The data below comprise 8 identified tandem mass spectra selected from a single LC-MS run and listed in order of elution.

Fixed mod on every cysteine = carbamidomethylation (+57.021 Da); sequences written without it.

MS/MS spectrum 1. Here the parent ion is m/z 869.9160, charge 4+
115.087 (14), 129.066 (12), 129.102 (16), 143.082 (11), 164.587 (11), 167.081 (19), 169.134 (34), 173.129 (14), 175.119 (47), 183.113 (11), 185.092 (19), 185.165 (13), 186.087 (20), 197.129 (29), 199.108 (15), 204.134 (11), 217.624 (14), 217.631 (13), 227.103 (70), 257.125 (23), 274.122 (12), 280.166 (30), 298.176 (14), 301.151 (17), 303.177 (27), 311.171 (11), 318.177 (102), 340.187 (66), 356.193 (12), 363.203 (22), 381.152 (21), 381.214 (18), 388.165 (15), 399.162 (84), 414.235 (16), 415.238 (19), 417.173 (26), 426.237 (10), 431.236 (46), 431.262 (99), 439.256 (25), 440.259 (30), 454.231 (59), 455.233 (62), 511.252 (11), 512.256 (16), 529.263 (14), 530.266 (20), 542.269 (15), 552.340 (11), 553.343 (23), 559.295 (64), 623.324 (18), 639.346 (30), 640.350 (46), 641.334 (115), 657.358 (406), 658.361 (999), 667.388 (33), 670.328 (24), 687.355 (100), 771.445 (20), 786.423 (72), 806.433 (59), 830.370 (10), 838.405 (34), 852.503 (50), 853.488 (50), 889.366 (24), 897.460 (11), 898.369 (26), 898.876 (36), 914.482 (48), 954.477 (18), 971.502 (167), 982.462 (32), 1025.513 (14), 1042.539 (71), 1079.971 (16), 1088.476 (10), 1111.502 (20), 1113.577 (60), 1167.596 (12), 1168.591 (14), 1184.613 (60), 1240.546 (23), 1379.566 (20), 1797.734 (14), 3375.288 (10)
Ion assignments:
175.119	y1 +R
303.177	y2 +Q
431.236	y3 +Q
559.295	y4 +Q
687.355	y5 +Q
786.423	y6 +V
914.482	y7 +Q
971.502	y8 +G
1042.539	y9 +A
1113.577	y10 +A
1184.613	y11 +A
417.173	b6
898.369	b21(2+)
542.269	y4-17
670.328	y5-17
897.460	y7-17
954.477	y8-17
1025.513	y9-17
1167.596	y11-17
399.162	b6-18
889.366	b21-18(2+)
1088.476	b25-18(2+)
257.125	AGQ internal
280.166	PVT-18 internal
298.176	PVT internal
356.193	QVQ internal
898.876	b21(2+) M+1
1168.591	y11-17 M+1
First choice: GGTGGSPGSSSSSGSSREDSAPVTTVAAAGQVQQQQR
Estimated probability: 0.90
Elemental formula: C136H226N48O59 | Precursor mass error: +5.4 ppm | Observed mass: 3475.635 Da

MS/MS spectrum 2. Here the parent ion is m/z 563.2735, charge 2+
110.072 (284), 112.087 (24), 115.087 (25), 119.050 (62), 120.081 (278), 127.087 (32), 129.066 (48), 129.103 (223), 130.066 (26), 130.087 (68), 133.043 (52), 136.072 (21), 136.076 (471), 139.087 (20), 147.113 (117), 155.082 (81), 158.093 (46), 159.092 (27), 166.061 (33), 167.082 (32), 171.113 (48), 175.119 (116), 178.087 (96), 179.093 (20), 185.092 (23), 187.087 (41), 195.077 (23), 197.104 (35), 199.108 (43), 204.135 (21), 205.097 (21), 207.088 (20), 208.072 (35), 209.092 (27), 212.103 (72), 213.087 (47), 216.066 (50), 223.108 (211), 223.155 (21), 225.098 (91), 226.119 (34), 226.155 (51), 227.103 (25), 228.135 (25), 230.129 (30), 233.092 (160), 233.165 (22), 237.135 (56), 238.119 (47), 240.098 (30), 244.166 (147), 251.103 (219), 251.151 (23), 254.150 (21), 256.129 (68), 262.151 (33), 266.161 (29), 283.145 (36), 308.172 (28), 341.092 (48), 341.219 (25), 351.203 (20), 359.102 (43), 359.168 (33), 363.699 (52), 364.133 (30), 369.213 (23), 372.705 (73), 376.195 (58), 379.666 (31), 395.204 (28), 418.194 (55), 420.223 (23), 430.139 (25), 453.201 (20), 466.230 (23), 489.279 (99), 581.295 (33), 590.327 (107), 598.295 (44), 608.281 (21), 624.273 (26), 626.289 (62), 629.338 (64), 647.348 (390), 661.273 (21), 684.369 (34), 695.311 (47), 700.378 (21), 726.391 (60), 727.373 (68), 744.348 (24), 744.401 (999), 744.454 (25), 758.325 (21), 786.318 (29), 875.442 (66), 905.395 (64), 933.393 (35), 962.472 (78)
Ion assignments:
175.119	y1 +R
262.151	y2 +S
376.195	y3 +N
489.279	y4 +L
590.327	y5 +T
647.348	y6 +G
744.401	y7 +P
372.705	y7(2+)
875.442	y8 +M
962.472	y9 +S
251.103	b2 +YS
158.093	y1-17
359.168	y3-17
629.338	y6-18
726.391	y7-18
727.373	y7-17
363.699	y7-18(2+)
233.092	b2-18
364.133	b3-18
223.108	a2
127.087	PG-28 internal
155.082	PG internal
228.135	LN internal
238.119	PGT-18 internal
256.129	PGT internal
369.213	PGTL internal
112.087	imm(R-17)
136.076	imm(Y)
First choice: YSMPGTLNSR
Estimated probability: 0.99
Elemental formula: C47H76N14O16S | Precursor mass error: +3.6 ppm | Observed mass: 1124.532 Da

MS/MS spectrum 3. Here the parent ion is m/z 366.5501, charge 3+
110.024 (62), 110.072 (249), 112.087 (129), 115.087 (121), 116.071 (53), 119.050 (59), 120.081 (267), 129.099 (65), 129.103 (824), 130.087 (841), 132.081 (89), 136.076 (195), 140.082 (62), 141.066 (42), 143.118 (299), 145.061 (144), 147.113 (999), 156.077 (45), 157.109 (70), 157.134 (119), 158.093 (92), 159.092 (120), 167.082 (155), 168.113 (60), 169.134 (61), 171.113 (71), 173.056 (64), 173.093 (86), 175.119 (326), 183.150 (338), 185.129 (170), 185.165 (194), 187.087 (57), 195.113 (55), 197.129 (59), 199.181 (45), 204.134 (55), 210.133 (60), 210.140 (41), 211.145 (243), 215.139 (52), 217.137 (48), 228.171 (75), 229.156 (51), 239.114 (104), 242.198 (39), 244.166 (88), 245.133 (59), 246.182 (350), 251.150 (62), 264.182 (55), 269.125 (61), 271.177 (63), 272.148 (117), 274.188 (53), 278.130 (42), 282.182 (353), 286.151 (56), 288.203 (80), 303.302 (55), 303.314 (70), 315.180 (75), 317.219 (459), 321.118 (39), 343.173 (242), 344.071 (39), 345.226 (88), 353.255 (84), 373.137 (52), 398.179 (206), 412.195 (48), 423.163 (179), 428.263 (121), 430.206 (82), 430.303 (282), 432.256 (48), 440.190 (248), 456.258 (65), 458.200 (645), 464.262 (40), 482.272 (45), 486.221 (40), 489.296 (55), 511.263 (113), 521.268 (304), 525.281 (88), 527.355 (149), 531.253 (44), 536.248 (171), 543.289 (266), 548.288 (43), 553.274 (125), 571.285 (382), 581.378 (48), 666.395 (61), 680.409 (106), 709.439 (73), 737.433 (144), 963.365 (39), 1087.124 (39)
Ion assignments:
147.113	y1 +K
246.182	y2 +V
317.219	y3 +A
430.303	y4 +L
527.355	y5 +P
264.182	y5(2+)
173.056	b2 +DG
458.200	b4 +ER
571.285	b5 +L
129.103	y1-18
130.087	y1-17
228.171	y2-18
229.156	y2-17
440.190	b4-18
553.274	b5-18
145.061	a2
430.206	a4
543.289	a5
282.182	PLA internal
343.173	GER internal
456.258	GERL internal
112.087	imm(R-17)
First choice: DGERLPLAVK
Estimated probability: 0.99
Elemental formula: C48H84N14O15 | Precursor mass error: +4.0 ppm | Observed mass: 1096.628 Da

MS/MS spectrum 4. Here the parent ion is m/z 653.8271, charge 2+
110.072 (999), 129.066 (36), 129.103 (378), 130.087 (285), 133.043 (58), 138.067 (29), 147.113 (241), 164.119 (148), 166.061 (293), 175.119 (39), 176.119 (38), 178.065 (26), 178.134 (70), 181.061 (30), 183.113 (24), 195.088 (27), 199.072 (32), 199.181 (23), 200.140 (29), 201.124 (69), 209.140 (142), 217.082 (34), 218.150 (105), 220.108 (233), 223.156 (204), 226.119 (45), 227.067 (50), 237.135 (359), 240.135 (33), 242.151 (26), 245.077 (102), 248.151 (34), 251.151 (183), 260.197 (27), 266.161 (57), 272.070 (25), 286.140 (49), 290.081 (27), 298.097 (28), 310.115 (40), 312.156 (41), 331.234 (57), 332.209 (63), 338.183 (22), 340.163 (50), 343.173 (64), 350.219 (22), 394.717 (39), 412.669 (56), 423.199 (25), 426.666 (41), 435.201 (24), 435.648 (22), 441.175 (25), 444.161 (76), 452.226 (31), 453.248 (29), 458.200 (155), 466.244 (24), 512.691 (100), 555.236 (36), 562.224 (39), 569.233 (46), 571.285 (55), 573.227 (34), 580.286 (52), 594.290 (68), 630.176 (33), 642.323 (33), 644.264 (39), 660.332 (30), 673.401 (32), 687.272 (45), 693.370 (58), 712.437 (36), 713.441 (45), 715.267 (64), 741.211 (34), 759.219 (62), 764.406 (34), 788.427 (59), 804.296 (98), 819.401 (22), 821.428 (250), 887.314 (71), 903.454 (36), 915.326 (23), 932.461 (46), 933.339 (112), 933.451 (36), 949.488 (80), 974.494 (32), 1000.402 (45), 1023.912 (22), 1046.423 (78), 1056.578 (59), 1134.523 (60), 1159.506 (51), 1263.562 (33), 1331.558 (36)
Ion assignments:
175.119	y1 +R
338.183	y2 +Y
452.226	y3 +N
580.286	y4 +Q
693.370	y5 +L
764.406	y6 +A
821.428	y7 +G
949.488	y8 +Q
245.077	b2 +ED
435.201	y3-17
932.461	y8-17
227.067	b2-18
217.082	a2
First choice: EDIQGALQNYR
Estimated probability: 0.90
Elemental formula: C55H87N17O20 | Precursor mass error: +6.4 ppm | Observed mass: 1305.640 Da
Apparently also in the isolation window: VHKECCHGDLLECADDRADLAK, 4+, precursor 653.80. Ions: y1 147.113, y2 218.150, b2 237.135, y3 331.234, y6 673.401, y7 788.427, y8 903.454, y9 974.494, y10 1134.523, y11 1263.562

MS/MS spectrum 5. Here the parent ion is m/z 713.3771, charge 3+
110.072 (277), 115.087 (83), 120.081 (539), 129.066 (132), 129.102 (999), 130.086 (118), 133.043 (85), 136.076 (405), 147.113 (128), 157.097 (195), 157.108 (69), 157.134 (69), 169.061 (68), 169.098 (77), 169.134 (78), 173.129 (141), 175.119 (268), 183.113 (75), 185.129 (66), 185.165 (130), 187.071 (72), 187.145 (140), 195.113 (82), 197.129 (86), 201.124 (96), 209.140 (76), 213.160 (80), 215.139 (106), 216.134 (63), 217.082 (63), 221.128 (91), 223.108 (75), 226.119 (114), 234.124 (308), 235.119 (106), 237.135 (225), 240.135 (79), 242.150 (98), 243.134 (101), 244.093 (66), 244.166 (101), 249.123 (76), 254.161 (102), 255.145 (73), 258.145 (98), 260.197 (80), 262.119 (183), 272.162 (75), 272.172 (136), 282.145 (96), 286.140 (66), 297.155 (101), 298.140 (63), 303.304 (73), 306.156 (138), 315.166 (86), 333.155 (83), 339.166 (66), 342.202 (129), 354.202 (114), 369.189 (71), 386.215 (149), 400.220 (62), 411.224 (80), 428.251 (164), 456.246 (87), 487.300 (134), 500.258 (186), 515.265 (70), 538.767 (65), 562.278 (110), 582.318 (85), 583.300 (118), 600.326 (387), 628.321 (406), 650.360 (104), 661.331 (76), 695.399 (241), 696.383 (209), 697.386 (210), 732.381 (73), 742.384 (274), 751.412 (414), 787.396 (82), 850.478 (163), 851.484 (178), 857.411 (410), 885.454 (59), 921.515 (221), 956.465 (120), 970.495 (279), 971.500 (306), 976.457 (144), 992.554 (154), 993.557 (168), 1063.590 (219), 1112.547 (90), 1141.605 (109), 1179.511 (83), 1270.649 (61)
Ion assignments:
175.119	y1 +R
272.172	y2 +P
487.300	y4 +SK
650.360	y5 +Y
751.412	y6 +T
850.478	y7 +V
921.515	y8 +A
992.554	y9 +A
1063.590	y10 +A
262.119	b2 +NF
333.155	b3 +A
661.331	b6 +EKA
976.457	b9 +PSM
157.108	y1-18
254.161	y2-18
255.145	y2-17
234.124	a2
242.150	VAA internal
272.162	AVT internal
400.220	AEKA internal
120.081	imm(F)
136.076	imm(Y)
851.484	y7 M+1
993.557	y9 M+1
First choice: NFAEKAPSMVAAAVTYSKPR
Estimated probability: 0.99
Elemental formula: C95H152N26O28S | Precursor mass error: +4.9 ppm | Observed mass: 2137.109 Da

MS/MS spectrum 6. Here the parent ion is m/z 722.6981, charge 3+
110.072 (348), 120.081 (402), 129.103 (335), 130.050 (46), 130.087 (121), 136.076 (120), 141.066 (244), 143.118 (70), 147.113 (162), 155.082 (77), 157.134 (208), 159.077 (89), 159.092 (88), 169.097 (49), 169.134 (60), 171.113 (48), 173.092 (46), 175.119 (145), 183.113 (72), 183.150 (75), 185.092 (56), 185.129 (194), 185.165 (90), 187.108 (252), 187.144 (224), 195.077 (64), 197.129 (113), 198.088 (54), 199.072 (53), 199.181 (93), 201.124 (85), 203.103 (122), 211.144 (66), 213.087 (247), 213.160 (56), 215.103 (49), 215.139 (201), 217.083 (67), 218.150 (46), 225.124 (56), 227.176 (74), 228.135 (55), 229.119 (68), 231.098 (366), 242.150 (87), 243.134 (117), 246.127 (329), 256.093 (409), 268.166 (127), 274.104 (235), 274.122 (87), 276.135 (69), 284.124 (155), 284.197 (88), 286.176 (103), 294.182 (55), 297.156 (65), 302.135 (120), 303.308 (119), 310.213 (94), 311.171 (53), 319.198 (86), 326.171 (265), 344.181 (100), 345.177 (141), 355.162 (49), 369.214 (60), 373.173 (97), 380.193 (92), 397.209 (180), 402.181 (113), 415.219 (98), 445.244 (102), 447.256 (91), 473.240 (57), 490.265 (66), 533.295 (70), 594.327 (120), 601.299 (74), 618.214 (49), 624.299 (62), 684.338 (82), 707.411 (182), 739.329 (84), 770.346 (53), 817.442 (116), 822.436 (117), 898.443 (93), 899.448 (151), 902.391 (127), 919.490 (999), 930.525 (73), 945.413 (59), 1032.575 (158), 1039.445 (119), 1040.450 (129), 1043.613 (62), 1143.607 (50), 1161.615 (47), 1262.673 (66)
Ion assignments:
147.113	y1 +K
294.182	y2 +F
624.299	y5 +SDQ
739.329	y6 +D
902.391	y7 +Y
1039.445	y8 +H
159.077	b2 +GT
274.104	b3 +D
373.173	b4 +V
129.103	y1-18
130.087	y1-17
141.066	b2-18
256.093	b3-18
355.162	b4-18
345.177	a4
110.072	imm(H)
120.081	imm(F)
136.076	imm(Y)
1040.450	y8 M+1
First choice: GTDVITLLNTVHYDSDQFK
Estimated probability: 0.99
Elemental formula: C96H148N24O33 | Precursor mass error: +3.9 ppm | Observed mass: 2165.072 Da

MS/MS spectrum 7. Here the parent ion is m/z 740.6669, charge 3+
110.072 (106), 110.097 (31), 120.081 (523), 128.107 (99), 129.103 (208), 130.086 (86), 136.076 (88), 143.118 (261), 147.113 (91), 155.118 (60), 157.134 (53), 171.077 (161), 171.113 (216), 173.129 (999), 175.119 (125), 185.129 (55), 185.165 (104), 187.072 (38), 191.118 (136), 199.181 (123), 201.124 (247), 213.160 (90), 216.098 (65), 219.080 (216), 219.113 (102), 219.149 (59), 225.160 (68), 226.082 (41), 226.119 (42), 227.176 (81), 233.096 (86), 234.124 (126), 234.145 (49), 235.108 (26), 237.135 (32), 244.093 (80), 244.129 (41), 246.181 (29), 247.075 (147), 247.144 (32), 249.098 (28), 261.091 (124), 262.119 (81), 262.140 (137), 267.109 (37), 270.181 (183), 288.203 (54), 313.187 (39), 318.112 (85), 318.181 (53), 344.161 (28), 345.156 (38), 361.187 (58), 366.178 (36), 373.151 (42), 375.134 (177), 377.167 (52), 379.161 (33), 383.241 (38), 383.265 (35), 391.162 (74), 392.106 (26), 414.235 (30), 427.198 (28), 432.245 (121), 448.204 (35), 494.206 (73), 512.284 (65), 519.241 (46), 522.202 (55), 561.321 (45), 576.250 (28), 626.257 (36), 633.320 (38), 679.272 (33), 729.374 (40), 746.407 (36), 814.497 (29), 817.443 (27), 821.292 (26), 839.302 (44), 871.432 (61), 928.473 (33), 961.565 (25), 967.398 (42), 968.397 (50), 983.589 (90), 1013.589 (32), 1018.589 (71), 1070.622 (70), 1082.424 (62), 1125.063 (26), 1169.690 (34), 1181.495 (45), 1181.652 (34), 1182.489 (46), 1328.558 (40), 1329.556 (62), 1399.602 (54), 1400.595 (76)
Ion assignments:
147.113	y1 +K
262.140	y2 +D
377.167	y3 +D
448.204	y4 +A
519.241	y5 +A
679.272	y6 +C
839.302	y7 +C
967.398	y8 +K
1082.424	y9 +D
1181.495	y10 +V
1328.558	y11 +F
1399.602	y12 +A
201.124	b2 +TV
129.103	y1-18
130.086	y1-17
244.129	y2-18
821.292	y7-18
173.129	a2
318.181	FVA internal
361.187	NFV internal
373.151	ENF-18 internal
375.134	MEN internal
391.162	ENF internal
392.106	CCA internal
522.202	MENF internal
120.081	imm(F)
968.397	y8 M+1
1182.489	y10 M+1
1329.556	y11 M+1
1400.595	y12 M+1
First choice: TVMENFVAFVDKCCAADDK
Estimated probability: 0.99
Elemental formula: C94H146N24O32S3 | Precursor mass error: +4.1 ppm | Observed mass: 2218.979 Da

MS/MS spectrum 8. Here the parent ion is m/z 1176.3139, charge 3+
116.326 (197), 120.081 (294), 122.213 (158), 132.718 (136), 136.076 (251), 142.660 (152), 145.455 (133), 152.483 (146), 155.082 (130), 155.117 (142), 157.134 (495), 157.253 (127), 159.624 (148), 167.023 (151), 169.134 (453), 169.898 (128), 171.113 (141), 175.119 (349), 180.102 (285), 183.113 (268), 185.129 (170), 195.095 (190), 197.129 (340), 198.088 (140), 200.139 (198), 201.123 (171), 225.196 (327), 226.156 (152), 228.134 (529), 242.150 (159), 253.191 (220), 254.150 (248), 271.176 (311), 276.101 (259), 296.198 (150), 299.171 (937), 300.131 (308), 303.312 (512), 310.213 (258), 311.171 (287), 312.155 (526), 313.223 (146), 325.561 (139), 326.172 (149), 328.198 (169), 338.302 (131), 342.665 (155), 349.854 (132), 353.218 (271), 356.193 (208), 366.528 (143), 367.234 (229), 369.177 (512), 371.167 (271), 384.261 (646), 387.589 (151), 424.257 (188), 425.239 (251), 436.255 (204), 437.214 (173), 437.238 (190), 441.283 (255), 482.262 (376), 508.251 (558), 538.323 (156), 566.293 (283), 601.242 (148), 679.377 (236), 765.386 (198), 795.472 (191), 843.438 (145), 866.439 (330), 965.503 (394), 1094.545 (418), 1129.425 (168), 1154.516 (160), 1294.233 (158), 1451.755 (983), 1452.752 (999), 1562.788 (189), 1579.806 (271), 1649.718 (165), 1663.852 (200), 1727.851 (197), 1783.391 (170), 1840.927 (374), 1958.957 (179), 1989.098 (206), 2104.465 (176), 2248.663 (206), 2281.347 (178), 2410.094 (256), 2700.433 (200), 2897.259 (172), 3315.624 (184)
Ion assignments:
175.119	y1 +R
437.214	y3 +FD
508.251	y4 +A
765.386	y6 +KE
866.439	y7 +T
965.503	y8 +V
1094.545	y9 +E
1451.755	y12 +PFL
1579.806	y13 +Q
185.129	b2 +AL
242.150	b3 +G
299.171	b4 +G
1562.788	y13-17
157.134	a2
271.176	a4
228.134	LGG internal
254.150	GPV internal
300.131	NNA internal
312.155	PVD internal
367.234	IGPV internal
369.177	GPVD internal
371.167	NNAA internal
425.239	PVDL internal
538.323	PVDLL internal
120.081	imm(F)
1452.752	y12 M+1
First choice: ALGGIGPVDLLVNNAALVIM(+15.99)QPFLEVTKEAFDR
Estimated probability: 0.90
Elemental formula: C160H260N40O47S | Precursor mass error: +8.3 ppm | Observed mass: 3525.920 Da

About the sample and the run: Taxon: Mus musculus. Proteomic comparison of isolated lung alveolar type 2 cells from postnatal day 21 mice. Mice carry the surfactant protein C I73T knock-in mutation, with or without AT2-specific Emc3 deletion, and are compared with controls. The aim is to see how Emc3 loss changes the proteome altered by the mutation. Experimental condition: strain: C57BL/6J; material: isolated lung alveolar type 2 cells; genotype: Sftpc I73T knock-in with Emc3 deletion in AT2 cells (I73T/CreERT;Emc3 flox/flox). Digestion: trypsin. Acquired on Q Exactive HF with HCD.